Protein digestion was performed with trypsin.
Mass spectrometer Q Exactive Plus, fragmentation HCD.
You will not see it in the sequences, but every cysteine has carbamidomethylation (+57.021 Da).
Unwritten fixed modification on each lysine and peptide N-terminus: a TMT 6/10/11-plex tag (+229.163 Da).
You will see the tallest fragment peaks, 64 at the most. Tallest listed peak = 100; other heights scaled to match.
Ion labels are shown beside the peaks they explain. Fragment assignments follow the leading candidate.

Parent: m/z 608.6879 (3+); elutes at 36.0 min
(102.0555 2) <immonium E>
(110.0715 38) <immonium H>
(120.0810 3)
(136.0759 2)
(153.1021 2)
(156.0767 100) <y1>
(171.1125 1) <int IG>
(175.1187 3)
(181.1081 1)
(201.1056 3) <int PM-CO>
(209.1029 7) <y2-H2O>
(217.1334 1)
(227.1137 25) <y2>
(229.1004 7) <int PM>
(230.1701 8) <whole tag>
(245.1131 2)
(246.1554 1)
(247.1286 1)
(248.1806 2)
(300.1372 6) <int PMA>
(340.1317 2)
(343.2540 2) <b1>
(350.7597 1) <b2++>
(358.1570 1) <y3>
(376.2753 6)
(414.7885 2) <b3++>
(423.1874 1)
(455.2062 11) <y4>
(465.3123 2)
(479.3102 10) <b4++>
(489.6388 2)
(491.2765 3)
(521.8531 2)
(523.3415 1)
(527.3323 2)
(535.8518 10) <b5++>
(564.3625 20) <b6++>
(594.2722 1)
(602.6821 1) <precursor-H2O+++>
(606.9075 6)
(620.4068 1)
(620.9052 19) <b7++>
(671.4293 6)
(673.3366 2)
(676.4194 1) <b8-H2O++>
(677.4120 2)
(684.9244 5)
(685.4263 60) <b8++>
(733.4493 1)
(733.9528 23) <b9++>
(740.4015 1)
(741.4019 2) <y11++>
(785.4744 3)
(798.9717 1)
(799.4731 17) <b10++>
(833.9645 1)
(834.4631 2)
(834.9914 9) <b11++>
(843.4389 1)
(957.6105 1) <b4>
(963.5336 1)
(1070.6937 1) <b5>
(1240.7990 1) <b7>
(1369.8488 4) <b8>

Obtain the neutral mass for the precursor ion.
Taking the proton mass 1.00728 off the m/z and then multiplying by 3 gives 1823.042 Da.

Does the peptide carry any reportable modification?
None.

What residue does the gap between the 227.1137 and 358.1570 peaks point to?
With a residue mass of 131.0405, methionine (M) matches the gap of 131.0433.

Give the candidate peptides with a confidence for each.
LKQEIGLEPMAH
Confidence: 0.99

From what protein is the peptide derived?
Methylenetetrahydrofolate reductase (metF, A0A6P1ZMM6), residues 66 to 77.

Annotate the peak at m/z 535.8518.
Assignment for m/z 535.8518: b5++, i.e. the first 5 residues (LKQEI), charge 2+.